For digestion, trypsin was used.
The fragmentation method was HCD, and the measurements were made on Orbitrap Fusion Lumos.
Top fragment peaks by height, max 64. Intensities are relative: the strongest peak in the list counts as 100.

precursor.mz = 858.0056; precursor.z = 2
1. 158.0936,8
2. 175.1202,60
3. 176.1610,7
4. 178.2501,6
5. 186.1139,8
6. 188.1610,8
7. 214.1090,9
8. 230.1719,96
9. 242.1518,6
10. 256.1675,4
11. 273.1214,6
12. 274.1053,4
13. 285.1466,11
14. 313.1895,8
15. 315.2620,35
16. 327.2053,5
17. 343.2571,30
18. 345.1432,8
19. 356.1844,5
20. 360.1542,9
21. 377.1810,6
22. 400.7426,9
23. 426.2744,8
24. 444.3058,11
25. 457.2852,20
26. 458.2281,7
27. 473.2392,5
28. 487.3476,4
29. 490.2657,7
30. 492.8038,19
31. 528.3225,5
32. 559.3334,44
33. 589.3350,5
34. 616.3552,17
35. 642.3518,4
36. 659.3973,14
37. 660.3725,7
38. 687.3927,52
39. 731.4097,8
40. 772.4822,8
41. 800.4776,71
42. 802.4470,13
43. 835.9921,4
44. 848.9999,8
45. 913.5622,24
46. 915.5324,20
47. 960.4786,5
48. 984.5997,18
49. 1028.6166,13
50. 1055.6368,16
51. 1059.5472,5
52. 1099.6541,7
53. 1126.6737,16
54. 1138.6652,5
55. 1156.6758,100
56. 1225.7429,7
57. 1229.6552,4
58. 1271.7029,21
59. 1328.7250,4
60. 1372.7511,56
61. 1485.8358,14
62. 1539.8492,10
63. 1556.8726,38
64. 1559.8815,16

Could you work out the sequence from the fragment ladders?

At charge 2+, a precursor m/z of 858.0056 gives a neutral mass of 1713.997 Da.

y fragments, read from the C-terminus, starting with one water and one proton (19.018):
y1 175.1202: +156.1024 = R
y3 377.1810: +202.0608 = a gap that fits A + M, or D + S (order open)
y4 490.2657: +113.0847 = L/I
y5 589.3350: +99.0693 = V
y6 660.3725: +71.0375 = A
y7 731.4097: +71.0372 = A
y8 802.4470: +71.0373 = A
y9 915.5324: +113.0854 = L/I
y10 1028.6166: +113.0842 = L/I
y11 1099.6541: +71.0375 = A
y12 1156.6758: +57.0217 = G
y13 1271.7029: +115.0271 = D
y14 1372.7511: +101.0482 = T
Step from the final y ion to the whole peptide (MH+): 342.25 = L/I with the terminal +229.16

b series from the N-terminal end, starting value H+ (1.007):
b1 343.2571: +342.2498 = L/I with the terminal +229.16
b2 444.3058: +101.0487 = T
b3 559.3334: +115.0276 = D
b4 616.3552: +57.0218 = G
b5 687.3927: +71.0375 = A
b6 800.4776: +113.0849 = L/I
b7 913.5622: +113.0846 = L/I
b8 984.5997: +71.0375 = A
b9 1055.6368: +71.0371 = A
b10 1126.6737: +71.0369 = A
b11 1225.7429: +99.0692 = V

Together the steps give [+229.1629]-LTDGALLAAAVL(202.0608 Da)R, with each open stretch written as its mass. Read L as L or I.

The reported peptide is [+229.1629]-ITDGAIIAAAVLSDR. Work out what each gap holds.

The gap of 202.0608 is SD, calculated 202.059.
Its calculated mass is 1713.983 Da, and the precursor gives 1713.997.

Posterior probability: 99%
Identified fragments: y1 175.1202, y3 377.1810, y4 490.2657, y5 589.3350, y6 660.3725, y7 731.4097, y8 802.4470, y9 915.5324, y10 1028.6166, y11 1099.6541, y12 1156.6758, y13 1271.7029, y14 1372.7511, b1 343.2571, b2 444.3058, b3 559.3334, b4 616.3552, b5 687.3927, b6 800.4776, b7 913.5622, b8 984.5997, b9 1055.6368, b10 1126.6737, b11 1225.7429, y1-NH3 158.0936, y2-NH3 273.1214, y3-NH3 360.1542, y4-NH3 473.2392, y12-H2O 1138.6652, a1 315.2620, a5 659.3973, a6 772.4822, p-H2O++ 848.9999, internal-GAI 242.1518, internal-IAA 256.1675, internal-TDG 274.1053, internal-AAAV 313.1895, internal-IAAA 327.2053, internal-TDGA 345.1432, cleaved tag 230.1719